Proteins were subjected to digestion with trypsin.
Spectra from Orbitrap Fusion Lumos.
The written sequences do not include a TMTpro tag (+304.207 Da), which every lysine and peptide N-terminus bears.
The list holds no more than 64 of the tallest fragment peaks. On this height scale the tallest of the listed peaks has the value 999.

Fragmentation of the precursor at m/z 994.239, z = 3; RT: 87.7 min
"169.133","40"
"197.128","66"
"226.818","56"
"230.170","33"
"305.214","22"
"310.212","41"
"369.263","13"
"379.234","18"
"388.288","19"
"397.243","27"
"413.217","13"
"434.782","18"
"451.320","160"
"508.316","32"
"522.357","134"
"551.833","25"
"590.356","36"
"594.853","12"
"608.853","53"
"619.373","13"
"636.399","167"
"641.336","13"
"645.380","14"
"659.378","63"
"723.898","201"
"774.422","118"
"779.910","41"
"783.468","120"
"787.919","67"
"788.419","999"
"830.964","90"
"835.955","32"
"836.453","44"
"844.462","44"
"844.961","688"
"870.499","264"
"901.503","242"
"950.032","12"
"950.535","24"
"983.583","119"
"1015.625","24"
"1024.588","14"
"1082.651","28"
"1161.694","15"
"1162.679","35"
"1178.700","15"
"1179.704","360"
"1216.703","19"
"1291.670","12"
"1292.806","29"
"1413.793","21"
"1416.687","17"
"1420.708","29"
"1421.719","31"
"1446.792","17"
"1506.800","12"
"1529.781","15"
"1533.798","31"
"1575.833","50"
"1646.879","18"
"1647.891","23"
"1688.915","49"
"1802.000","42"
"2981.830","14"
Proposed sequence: KMFSNTEELLPVISFNAK (99%)
PTMs: only the fixed ones; Elemental formula: C118[13C]21H225N25[15N]6O37S; Bonds covered: 17 of 17; Neutral mass: 2979.695 Da; Order taken from the database: none
Annotation:
"169.133","40" internal PV-CO
"197.128","66" internal PV
"226.818","56" ?
"230.170","33" ?
"305.214","22" cleaved tag
"310.212","41" internal LPV
"369.263","13" b(1)^2
"379.234","18" ?
"388.288","19" ?
"397.243","27" internal PVIS
"413.217","13" ?
"434.782","18" b(2)^2
"451.320","160" y(1)
"508.316","32" b(3)^2
"522.357","134" y(2)
"551.833","25" b(4)^2
"590.356","36" y(8)^2
"594.853","12" ?
"608.853","53" b(5)^2
"619.373","13" y(3)-NH3
"636.399","167" y(3)
"641.336","13" ?
"645.380","14" ?
"659.378","63" b(6)^2
"723.898","201" b(7)^2
"774.422","118" ?
"779.910","41" b(8)-NH3^2
"783.468","120" y(4)
"787.919","67" ?
"788.419","999" b(8)^2
"830.964","90" ?
"835.955","32" b(9)-H2O^2
"836.453","44" b(9)-NH3^2
"844.462","44" ?
"844.961","688" b(9)^2
"870.499","264" y(5)
"901.503","242" b(10)^2
"950.032","12" b(11)^2
"950.535","24" b(11)^2 M+1
"983.583","119" y(6)
"1015.625","24" b(3)
"1024.588","14" ?
"1082.651","28" y(7)
"1161.694","15" y(8)-H2O
"1162.679","35" y(8)-NH3
"1178.700","15" ?
"1179.704","360" y(8)
"1216.703","19" b(5)
"1291.670","12" ?
"1292.806","29" ?
"1413.793","21" ?
"1416.687","17" ?
"1420.708","29" ?
"1421.719","31" ?
"1446.792","17" b(7)
"1506.800","12" ?
"1529.781","15" ?
"1533.798","31" ?
"1575.833","50" b(8)
"1646.879","18" ?
"1647.891","23" ?
"1688.915","49" b(9)
"1802.000","42" b(10)
"2981.830","14" ?